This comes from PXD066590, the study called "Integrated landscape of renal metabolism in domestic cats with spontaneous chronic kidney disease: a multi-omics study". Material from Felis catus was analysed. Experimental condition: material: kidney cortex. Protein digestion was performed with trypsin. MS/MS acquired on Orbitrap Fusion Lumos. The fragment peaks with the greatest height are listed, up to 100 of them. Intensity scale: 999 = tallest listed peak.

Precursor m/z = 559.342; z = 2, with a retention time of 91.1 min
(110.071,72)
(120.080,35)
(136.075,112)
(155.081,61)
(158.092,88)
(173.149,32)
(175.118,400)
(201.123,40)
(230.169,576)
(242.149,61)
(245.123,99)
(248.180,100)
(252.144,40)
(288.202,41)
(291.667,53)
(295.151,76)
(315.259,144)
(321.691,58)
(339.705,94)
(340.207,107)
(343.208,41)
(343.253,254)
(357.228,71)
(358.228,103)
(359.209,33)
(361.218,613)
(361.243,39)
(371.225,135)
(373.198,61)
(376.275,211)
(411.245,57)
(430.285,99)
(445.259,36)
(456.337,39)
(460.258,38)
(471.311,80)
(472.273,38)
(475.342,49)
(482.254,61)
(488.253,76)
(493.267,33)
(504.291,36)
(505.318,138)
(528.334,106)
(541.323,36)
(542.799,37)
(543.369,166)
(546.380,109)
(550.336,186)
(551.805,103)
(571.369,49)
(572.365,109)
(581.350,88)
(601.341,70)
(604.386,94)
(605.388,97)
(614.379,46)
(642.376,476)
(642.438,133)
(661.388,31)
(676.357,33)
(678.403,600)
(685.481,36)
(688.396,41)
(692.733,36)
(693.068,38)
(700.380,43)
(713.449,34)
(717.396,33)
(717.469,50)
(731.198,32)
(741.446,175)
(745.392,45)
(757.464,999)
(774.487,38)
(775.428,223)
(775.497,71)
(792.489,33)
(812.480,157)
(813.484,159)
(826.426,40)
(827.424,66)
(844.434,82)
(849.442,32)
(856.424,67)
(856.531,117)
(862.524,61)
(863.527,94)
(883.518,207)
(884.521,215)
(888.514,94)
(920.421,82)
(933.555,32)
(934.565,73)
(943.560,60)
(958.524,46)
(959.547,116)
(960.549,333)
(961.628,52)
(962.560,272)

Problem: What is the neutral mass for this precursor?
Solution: By the relation M = (m/z − 1.00728) × 2, M is 1116.669 Da.

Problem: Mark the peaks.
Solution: b5 757.46; y3 361.22; intact tag 230.17; y1 175.12; b1 343.25; y7 775.43; p-H2O(2+) 550.34; b3 543.37; a1 315.26; b4 642.44; b6 856.53; y2-NH3 245.12; b2 430.29; y1-NH3 158.09; b7 943.56; y6 688.40; y3-H2O 343.21

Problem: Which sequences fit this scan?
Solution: (tmt)-LSLVDVSR (0.99)

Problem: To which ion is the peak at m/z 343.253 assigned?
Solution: m/z 343.253 is identified as b1, representing the first residue (L), charge 1+.

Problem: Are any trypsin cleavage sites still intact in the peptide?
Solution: None present.